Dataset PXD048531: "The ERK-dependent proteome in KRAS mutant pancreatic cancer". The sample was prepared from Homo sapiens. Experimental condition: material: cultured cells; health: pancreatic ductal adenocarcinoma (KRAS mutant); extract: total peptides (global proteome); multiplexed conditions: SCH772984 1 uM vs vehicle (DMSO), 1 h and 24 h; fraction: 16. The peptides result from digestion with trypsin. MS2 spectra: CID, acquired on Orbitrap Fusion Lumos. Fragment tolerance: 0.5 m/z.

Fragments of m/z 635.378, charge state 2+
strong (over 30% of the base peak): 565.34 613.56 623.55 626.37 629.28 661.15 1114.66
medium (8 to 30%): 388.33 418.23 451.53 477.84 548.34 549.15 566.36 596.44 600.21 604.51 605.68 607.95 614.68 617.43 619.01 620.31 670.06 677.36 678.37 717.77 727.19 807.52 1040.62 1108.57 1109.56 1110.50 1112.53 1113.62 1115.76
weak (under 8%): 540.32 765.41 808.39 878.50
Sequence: (+304.21)-SLVLGGTYR (0.90)
Modifications: a TMTpro tag on the N-terminus; Molecular formula: C51[13C]7H97N13[15N]2O16; Explained intensity: 9%; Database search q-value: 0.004; Residues the ladder does not order: L4-R9
Labelled peaks: [(604.51, "b3"), (626.37, "precursor-H2O^2"), (765.41, "y7"), (878.50, "y8")]